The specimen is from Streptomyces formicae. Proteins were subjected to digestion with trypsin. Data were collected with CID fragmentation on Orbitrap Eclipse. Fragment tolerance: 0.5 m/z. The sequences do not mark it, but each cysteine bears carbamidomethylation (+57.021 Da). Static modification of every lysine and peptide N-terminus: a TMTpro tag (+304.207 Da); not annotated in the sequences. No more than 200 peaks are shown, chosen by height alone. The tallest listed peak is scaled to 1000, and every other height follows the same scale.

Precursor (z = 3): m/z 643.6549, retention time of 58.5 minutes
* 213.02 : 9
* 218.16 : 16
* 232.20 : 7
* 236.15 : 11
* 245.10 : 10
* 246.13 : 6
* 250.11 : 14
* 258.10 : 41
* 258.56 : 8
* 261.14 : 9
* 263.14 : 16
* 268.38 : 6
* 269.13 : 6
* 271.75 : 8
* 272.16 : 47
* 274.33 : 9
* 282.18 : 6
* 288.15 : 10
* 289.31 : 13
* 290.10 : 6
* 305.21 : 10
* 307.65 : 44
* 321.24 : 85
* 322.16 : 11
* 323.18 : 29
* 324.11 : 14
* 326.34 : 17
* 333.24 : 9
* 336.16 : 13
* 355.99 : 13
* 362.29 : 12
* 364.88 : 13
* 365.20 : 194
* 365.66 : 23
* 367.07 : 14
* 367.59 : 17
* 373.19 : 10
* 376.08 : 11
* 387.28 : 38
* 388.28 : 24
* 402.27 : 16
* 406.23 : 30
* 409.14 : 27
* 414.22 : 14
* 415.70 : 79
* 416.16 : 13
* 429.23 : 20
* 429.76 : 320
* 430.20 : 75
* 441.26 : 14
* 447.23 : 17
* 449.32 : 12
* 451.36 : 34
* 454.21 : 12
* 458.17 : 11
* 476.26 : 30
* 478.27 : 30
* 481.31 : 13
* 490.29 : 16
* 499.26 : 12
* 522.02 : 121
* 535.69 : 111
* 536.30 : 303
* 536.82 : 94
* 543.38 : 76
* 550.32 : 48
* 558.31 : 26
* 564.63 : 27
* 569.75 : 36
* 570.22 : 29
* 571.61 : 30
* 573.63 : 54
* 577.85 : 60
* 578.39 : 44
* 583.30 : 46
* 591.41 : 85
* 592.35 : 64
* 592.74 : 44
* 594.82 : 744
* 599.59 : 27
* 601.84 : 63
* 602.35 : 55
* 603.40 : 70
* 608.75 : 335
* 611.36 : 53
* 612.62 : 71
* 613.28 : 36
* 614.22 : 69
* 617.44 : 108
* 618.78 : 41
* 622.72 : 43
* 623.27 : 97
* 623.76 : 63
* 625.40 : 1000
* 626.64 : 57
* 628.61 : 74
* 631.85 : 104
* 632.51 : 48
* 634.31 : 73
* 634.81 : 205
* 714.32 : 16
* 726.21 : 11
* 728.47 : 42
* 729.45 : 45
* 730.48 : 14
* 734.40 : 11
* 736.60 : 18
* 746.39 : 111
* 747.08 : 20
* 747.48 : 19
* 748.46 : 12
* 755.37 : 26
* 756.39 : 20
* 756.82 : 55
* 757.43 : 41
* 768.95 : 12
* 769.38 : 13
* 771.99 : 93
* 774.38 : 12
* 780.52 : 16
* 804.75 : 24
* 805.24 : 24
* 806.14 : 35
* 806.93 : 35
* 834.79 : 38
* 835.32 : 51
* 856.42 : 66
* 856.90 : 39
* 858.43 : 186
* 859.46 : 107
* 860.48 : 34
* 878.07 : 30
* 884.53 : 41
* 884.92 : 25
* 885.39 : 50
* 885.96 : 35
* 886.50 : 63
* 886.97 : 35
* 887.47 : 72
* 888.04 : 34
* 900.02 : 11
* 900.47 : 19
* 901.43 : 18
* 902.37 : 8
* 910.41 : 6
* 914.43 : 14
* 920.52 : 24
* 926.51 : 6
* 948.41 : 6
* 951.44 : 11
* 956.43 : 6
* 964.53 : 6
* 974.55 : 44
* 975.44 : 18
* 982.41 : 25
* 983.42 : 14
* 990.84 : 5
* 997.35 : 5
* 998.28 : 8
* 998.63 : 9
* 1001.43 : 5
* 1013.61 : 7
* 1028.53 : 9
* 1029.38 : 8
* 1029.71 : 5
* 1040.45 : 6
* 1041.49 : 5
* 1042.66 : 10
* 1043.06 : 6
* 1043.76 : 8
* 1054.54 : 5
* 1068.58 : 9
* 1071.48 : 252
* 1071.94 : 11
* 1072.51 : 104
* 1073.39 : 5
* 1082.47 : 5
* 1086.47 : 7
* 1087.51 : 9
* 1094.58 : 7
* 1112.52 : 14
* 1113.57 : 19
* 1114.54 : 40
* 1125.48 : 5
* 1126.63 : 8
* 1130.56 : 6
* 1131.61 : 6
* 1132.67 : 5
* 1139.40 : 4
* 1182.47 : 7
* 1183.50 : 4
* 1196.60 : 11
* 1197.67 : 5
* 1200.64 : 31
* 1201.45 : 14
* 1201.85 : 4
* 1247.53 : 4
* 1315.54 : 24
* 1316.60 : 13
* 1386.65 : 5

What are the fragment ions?
ion	m/z
y3 +LVR	387.28
y6 +DED	746.39
y8 +DI	974.55
y9 +P	1071.48
y10 +E	1200.64
y11 +D	1315.54
b1 +T	406.23
b2 +H	543.38
b4 +AD	729.45
b4²⁺	365.20
b5 +E	858.43
b5²⁺	429.76
b7²⁺ +PD	535.69
b11²⁺	771.99
b13²⁺ +LV	878.07
b4 13C	730.48
y8 13C	975.44
y10 13C	1201.45
y11 13C	1316.60

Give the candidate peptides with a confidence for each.
THADEPDIDEDLVR, probability 99%

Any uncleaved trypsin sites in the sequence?
No site was missed.

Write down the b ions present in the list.
b1, b2, b4, b5, b7, b11 and b13.